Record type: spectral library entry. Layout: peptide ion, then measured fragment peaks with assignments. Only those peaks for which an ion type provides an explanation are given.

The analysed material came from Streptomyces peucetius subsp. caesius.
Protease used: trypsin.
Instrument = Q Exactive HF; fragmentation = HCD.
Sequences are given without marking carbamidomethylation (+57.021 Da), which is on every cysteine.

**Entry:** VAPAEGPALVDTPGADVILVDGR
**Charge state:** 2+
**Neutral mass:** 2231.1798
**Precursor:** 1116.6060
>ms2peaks
(169.097 44) <int AP>;
(175.120 7) <y1>;
(226.118 12) <int GPA>;
(232.140 73) <y2>;
(268.166 7) <b3>;
(282.180 13) <int PAL>;
(298.140 41) <int PAE>;
(311.209 9) <a4>;
(339.202 14) <b4>;
(347.167 21) <y3>;
(355.161 25) <int PAEG>;
(369.177 9) <int APAE>;
(381.252 8) <int PALV>;
(440.250 8) <a5>;
(446.235 15) <y4>;
(450.232 11) <b5-18>;
(468.245 13) <b5>;
(523.250 19) <int PAEGPA>;
(525.268 7) <b6>;
(559.320 21) <y5>;
(672.405 10) <y6>;
(693.356 8) <b8>;
(771.473 25) <y7>;
(806.444 11) <b9>;
(886.497 6) <y8>;
(1014.559 10) <y10>;
(1031.542 18) <y21(2+)>;
(1111.611 100) <y11>;
(1212.659 64) <y12>;
(1309.681 6) <y13-18>;
(1327.687 83) <y13>;
(1426.751 69) <y14>;
(1539.841 23) <y15>;
(1610.872 6) <y16>;
(1707.926 20) <y17>;
(1764.954 25) <y18>
$$$$
Confidence: 0.90

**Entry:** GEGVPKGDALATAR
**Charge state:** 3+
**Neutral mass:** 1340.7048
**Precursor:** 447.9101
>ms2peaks
(102.055 31) <imm. E>;
(158.092 22) <y1-17>;
(159.077 82) <a2>;
(175.119 93) <y1>;
(187.071 46) <b2>;
(226.083 11) <b3-18>;
(229.130 15) <y2-17>;
(244.093 25) <b3>;
(246.156 17) <y2>;
(347.205 32) <y3>;
(398.204 11) <int PKGD>;
(418.241 82) <y4>;
(451.758 34) <y9(2+)>;
(469.239 30) <int PKGDA>;
(500.284 95) <y10(2+)>;
(531.327 30) <y5>;
(578.331 12) <y12(2+)>;
(582.326 12) <int PKGDAL>;
(602.360 28) <y6>;
(774.411 100) <y8>;
(811.393 25) <b9>;
(902.504 24) <y9>;
(999.558 15) <y10>
$$$$
Confidence: 0.99

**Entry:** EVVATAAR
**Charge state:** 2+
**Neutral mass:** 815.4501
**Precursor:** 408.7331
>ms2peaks
(72.082 100) <imm. V>;
(74.061 3) <imm. T>;
(84.045 8) <imm. E-18>;
(102.056 8) <a1>;
(112.087 7) <imm. R-17>;
(158.092 4) <y1-17>;
(173.092 6) <int AT>;
(175.119 30) <y1>;
(201.123 56) <a2>;
(211.108 5) <b2-18>;
(229.118 13) <b2>;
(246.156 10) <y2>;
(310.177 8) <b3-18>;
(317.193 9) <y3>;
(418.242 23) <y4>;
(471.265 4) <y5-18>;
(489.278 31) <y5>;
(588.352 20) <y6>
$$$$
Confidence: 0.99